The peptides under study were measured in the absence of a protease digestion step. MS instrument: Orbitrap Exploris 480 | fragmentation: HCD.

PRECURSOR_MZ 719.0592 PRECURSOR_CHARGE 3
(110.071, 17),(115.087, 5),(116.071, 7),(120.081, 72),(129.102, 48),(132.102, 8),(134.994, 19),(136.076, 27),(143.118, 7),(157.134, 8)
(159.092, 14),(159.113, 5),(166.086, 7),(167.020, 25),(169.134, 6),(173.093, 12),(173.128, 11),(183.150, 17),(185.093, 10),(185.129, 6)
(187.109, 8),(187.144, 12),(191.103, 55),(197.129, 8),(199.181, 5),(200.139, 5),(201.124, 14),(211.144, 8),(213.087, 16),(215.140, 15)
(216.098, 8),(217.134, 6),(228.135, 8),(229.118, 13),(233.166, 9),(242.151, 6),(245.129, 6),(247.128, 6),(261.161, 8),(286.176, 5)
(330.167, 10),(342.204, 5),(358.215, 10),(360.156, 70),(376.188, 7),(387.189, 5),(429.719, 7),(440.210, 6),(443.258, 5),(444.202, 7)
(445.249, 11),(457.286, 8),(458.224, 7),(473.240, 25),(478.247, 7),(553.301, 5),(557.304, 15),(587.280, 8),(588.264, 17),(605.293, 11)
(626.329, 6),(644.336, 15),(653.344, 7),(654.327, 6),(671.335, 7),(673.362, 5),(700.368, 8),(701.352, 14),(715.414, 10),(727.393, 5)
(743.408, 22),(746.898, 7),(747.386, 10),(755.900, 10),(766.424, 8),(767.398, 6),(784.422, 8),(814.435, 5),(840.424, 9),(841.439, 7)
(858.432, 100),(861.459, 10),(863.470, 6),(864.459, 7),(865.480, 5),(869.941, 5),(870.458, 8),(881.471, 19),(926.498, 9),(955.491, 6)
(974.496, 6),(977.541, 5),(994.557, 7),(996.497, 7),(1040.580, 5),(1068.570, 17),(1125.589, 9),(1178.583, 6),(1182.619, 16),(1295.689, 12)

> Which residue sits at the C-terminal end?
A, that is, alanine.

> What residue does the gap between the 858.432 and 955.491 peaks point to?
The interval measures 97.059 and matches proline (P), residue mass 97.053.

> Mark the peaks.
  191.103 y2+
  557.304 b5+
  644.336 b6+
  743.408 b7+
  858.432 b8+
  429.719 b8++
  955.491 b9+
  478.247 b9++
  1068.570 b10+
  1125.589 b11+
  1182.619 b12+
  1295.689 b13+
  755.900 b15++
  869.941 b17++
  926.498 b18++
  173.093 y2-H2O+
  286.176 y3-H2O+
  1040.580 y20-H2O++
  626.329 b6-H2O+
  840.424 b8-H2O+
  746.898 b15-H2O++
  747.386 b15-NH3++
  715.414 a7+
  228.135 internal LGG
  330.167 internal LES
  342.204 internal IDI

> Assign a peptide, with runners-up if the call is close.
GRTLESVDPLGGLNTIDILTA (99%)

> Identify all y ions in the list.
y2.